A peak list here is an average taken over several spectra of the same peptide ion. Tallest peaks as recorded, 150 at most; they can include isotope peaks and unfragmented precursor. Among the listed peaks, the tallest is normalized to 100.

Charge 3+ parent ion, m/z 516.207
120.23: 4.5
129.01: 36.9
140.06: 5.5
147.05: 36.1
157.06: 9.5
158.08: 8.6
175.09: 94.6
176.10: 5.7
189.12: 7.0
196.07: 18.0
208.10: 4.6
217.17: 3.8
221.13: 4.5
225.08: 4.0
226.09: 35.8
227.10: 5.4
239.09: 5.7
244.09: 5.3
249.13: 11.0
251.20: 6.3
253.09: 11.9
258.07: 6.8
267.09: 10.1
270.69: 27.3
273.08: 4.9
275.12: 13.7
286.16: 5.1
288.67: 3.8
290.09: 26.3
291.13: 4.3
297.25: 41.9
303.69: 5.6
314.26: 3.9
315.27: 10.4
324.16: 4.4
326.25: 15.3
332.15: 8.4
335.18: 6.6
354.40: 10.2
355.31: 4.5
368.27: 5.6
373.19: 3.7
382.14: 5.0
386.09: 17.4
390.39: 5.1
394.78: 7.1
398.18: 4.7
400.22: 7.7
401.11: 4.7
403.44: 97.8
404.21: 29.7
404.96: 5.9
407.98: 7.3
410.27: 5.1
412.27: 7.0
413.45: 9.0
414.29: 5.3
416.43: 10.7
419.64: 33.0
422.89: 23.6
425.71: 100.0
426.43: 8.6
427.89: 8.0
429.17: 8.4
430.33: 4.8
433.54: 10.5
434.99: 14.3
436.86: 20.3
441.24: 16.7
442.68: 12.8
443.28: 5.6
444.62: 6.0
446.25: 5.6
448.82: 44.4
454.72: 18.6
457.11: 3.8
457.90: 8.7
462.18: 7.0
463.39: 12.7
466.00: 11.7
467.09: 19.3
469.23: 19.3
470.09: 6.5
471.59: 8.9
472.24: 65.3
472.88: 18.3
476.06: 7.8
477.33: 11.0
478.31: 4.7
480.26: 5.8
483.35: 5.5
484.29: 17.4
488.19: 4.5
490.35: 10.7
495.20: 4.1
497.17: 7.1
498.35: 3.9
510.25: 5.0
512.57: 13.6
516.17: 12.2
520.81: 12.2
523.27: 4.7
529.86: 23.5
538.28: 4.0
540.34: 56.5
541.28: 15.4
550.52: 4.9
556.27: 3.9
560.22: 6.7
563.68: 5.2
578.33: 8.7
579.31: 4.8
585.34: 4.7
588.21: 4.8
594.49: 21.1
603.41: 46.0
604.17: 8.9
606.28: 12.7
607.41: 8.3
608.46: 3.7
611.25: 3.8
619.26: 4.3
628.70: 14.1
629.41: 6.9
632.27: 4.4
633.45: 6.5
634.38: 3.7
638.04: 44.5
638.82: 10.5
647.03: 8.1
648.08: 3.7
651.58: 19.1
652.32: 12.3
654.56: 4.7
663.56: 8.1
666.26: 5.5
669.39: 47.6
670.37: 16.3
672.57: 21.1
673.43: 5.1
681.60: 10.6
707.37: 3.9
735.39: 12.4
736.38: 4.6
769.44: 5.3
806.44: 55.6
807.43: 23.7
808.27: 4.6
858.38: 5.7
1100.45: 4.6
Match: S(+79.97)SSFDHHEHLDR [tentative]; else SS(+79.97)SFDHHEHLDR [tentative]; else SSS(+79.97)FDHHEHLDR [speculative]
Too few site-determining ions to place the modification firmly.
Peaks accounted for for the first candidate: 175.09 y1; 290.09 y2; 540.34 y4; 270.69 y4++; 669.39 y5; 806.44 y6; 472.24 y7++; 529.86 y8++; 603.41 y9++; 647.03 y10++; 652.32 y5-NH3; 157.06 b2-H3PO4; 244.09 b3-H3PO4; 638.04 b11-H3PO4++; 140.06 a1; 403.44 y3 or y6++; 425.71 b11-H3PO4+++ or y10-H2O+++; 541.28 y4 isotope; 670.37 y5 isotope; 807.43 y6 isotope

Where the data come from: The sample was sourced from Zea mays. Which fragmentation method? HCD. The fragment scans are low resolution (about ±0.5 m/z).